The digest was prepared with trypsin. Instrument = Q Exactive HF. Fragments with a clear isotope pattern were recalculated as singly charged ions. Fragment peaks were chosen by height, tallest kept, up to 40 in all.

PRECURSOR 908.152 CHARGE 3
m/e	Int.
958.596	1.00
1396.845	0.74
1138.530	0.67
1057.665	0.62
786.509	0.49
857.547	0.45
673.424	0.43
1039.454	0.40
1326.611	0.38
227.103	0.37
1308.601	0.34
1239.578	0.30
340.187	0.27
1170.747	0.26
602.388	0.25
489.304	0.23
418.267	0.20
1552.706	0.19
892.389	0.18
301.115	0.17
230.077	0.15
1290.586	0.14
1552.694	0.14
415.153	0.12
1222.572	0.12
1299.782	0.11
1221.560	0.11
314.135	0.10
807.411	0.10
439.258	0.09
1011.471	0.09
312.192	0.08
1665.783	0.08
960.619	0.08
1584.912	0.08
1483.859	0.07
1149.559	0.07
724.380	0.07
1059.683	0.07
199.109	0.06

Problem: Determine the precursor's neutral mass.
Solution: Take the m/z, subtract 1.00728, multiply what remains by 3, and you get 2721.434 Da.

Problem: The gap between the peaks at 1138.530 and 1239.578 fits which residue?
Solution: Spacing 101.048 -> threonine (T), residue mass 101.048.

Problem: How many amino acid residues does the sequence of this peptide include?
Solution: It has 27 residues.

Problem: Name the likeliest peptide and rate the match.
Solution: NDANPATHAFVTSPEIVTALAIAGTLK
Match confidence: secure, 99%
Lower-ranked matches: -

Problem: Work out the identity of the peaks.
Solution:
| m/z | ion |
|---|---|
| 418.267 | y4+ |
| 489.304 | y5+ |
| 602.388 | y6+ |
| 673.424 | y7+ |
| 786.509 | y8+ |
| 857.547 | y9+ |
| 958.596 | y10+ |
| 1057.665 | y11+ |
| 1170.747 | y12+ |
| 1299.782 | y13+ |
| 1396.845 | y14+ |
| 1584.912 | y16+ |
| 230.077 | b2+ |
| 301.115 | b3+ |
| 415.153 | b4+ |
| 892.389 | b9+ |
| 1039.454 | b10+ |
| 1138.530 | b11+ |
| 1239.578 | b12+ |
| 1326.611 | b13+ |
| 1552.706 | b15+ |
| 1665.783 | b16+ |
| 1221.560 | b12-H2O+ |
| 1308.601 | b13-H2O+ |
| 1011.471 | a10+ |
| 199.109 | int(PE-CO) |
| 227.103 | int(PE) |
| 314.135 | int(SPE) |
| 340.187 | int(PEI) |
| 439.258 | int(PEIV) |
| 1222.572 | b12-H2O+ isotope |

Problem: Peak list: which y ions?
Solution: y4, y5, y6, y7, y8, y9, y10, y11, y12, y13, y14 and y16.

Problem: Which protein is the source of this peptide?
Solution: Aconitate hydratase, mitochondrial (aco2, Q6PEI6), residues 482 to 508.

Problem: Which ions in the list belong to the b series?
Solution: b2, b3, b4, b9, b10, b11, b12, b13, b15 and b16.

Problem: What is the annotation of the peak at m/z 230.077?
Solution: The ion b2+ accounts for m/z 230.077: the first 2 residues (ND), charge 1+.